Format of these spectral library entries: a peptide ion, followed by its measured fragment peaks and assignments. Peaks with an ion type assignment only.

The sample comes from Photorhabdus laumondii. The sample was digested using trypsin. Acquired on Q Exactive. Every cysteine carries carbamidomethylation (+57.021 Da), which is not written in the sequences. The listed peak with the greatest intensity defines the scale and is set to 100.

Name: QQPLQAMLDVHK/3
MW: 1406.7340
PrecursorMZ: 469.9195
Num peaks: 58
101.072 76 a1
104.053 81 immonium M
110.072 57 immonium H
129.103 17 y1-H2O
130.087 10 y1-NH3
147.113 19 y1
175.091 8 int. AM-CO
183.149 69 int. PL-CO
201.124 7 int. LD-CO
203.085 6 int. AM
211.146 31 int. PL
214.155 14 int. LQ-CO
229.119 5 int. LD
237.134 21 int. VH
239.114 35 b2-H2O
240.098 51 b2-NH3
242.150 52 int. LQ
257.125 38 b2
266.162 35 y2-H2O
284.172 71 y2
306.180 14 y5(2+)
336.167 11 b3-H2O
337.151 13 b3-NH3
339.203 49 int. QPL
352.162 12 int. DVH
354.178 17 b3
360.159 6 int. MLD
371.699 11 y6(2+)
383.241 46 y3
410.240 24 int. PLQA
449.251 38 b4-H2O
450.238 17 b4-NH3
462.242 18 y8-H2O(2+)
462.737 18 y8-NH3(2+)
465.242 10 int. LDVH
467.262 29 b4
480.257 7 y4-H2O
498.268 56 y4
527.790 6 y9(2+)
541.276 6 int. PLQAM
567.806 9 y10-NH3(2+)
576.316 27 y10(2+)
577.311 27 b5-H2O
578.307 10 b5-H2O iso1
593.341 7 y5-H2O
595.321 17 b5
611.352 100 y5
631.324 10 b11(2+)
648.347 30 b6-H2O
649.337 21 b6-NH3
666.351 50 b6
667.345 13 b6 iso1
742.393 45 y6
813.430 65 y7
924.462 27 y8-NH3
925.454 9 y8-NH3 iso1
941.488 24 y8
1054.573 11 y9
Estimated probability: 0.99

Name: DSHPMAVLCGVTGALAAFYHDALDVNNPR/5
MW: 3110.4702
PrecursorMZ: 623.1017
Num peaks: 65
218.060 18 int. CG
230.114 20 int. TGA
240.134 5 int. GVT-H2O
242.150 7 int. GAL
253.094 4 int. HD
255.145 7 y2-NH3
258.145 7 int. GVT
272.172 26 y2
274.120 4 int. LC
290.149 5 int. AAF
300.139 5 int. PMA
301.131 5 int. YH
313.188 5 int. GALA
317.128 23 int. CGV
322.114 7 b3-H2O
331.144 5 int. LCG
340.125 18 b3
343.199 5 int. TGAL
386.213 22 y3
399.206 7 int. PMAV
426.208 6 b8(2+)
448.203 3 int. FYH
483.232 5 y4-NH3
500.258 62 y4
519.242 4 int. AFYH
534.734 9 b10(2+)
568.218 10 b5
575.784 25 y10(2+)
584.270 4 b11(2+)
599.327 27 y5
611.262 5 a6
625.785 5 b12-H2O(2+)
634.792 7 b12(2+)
639.257 53 b6
654.297 10 b13-H2O(2+)
654.801 12 b13-H2O(2+) iso1
657.316 16 y11(2+)
663.306 5 b13(2+)
663.806 5 b13(2+) iso1
698.818 10 b14(2+)
710.326 9 a7
714.354 34 y6
720.318 3 b7-H2O
730.850 21 y12(2+)
738.325 100 b7
757.862 5 y13-NH3(2+)
766.365 36 y13(2+)
793.379 10 y14-NH3(2+)
801.887 54 y14(2+)
823.421 6 a8
827.438 12 y7
851.409 40 b8
858.431 20 y15(2+)
893.950 8 y16(2+)
898.481 19 y8
922.460 18 y17(2+)
922.963 22 y17(2+) iso1
972.984 28 y18(2+)
1011.435 8 b9
1013.503 37 y9
1068.463 30 b10
1150.555 21 y10
1167.524 10 b11
1313.625 10 y11
1460.703 3 y12
Estimated probability: 0.99

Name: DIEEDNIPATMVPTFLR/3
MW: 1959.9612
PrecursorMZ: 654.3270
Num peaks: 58
141.103 6 int. PA-CO
169.097 6 int. PA
171.113 2 int. PT-CO
175.119 8 y1
197.129 2 int. VP
199.108 3 int. PT
201.124 56 a2
205.101 2 int. TM-CO
215.140 2 int. IE-CO
229.119 17 b2
230.078 6 int. DN
233.096 4 int. TM
241.082 2 int. EE-H2O
243.135 1 int. IE
245.077 2 int. ED
252.135 10 int. PAT-H2O
259.092 3 int. EE
261.159 2 int. FL
270.145 7 int. PAT
317.190 14 y5(2+)
325.187 1 int. NIP
328.166 2 int. MVP
341.110 3 int. EDN-H2O
343.161 2 int. DNI
346.178 2 int. PTF
356.109 3 int. EED-H2O
358.162 6 b3
359.121 5 int. EDN
366.723 1 y6(2+)
374.120 2 int. EED
401.184 4 int. PATM
418.245 2 y3-NH3
435.271 4 y3
472.203 2 int. EDNI
487.206 3 b4
488.159 4 int. EEDN
500.256 4 int. PATMV
536.321 8 y4
557.810 4 y10-H2O(2+)
566.815 2 y10(2+)
584.223 3 b5-H2O
602.234 4 b5
615.366 3 y5-H2O
616.348 4 y5-NH3
633.373 100 y5
699.252 4 b6-NH3
716.274 8 b6
732.441 17 y6
801.358 2 a7
812.331 5 b7-NH3
829.358 24 b7
863.483 12 y7
964.530 12 y8
1035.568 7 y9
1098.494 3 b10
1114.612 7 y10-H2O
1132.621 26 y10
1229.544 1 b11
Estimated probability: 0.99

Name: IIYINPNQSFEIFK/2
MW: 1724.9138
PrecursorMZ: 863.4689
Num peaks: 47
120.081 21 immonium F
129.103 11 y1-H2O
130.087 6 y1-NH3
136.076 59 immonium Y
147.113 11 y1
199.181 61 a2
200.140 5 int. IN-CO
207.113 5 int. SF-CO
212.103 8 int. NP
227.176 91 b2
228.135 10 int. IN
235.108 4 int. SF
243.110 9 int. NQ
277.155 30 y2-NH3
294.182 15 y2
325.189 3 int. INP
340.161 8 int. PNQ
364.150 4 int. SFE
390.240 74 b3
391.198 21 int. YIN
407.266 6 y3
427.195 3 int. PNQS
475.328 7 a4
503.324 7 b4
504.280 6 int. IYIN
536.310 8 y4
555.286 19 y9(2+)
574.263 3 int. PNQSF
600.340 3 b5-NH3
603.796 3 y10-NH3(2+)
612.308 9 y10(2+)
617.370 3 b5
683.379 6 y5
703.304 11 int. PNQSFE
770.410 14 y6
881.442 4 y7-NH3
898.468 7 y7
995.482 3 y8-NH3
1012.511 10 y8
1091.556 5 y9-H2O
1092.544 6 y9-NH3
1109.565 100 y9
1205.598 3 y10-H2O
1206.585 8 y10-NH3
1223.609 57 y10
1336.692 20 y11
1499.757 18 y12
Estimated probability: 0.99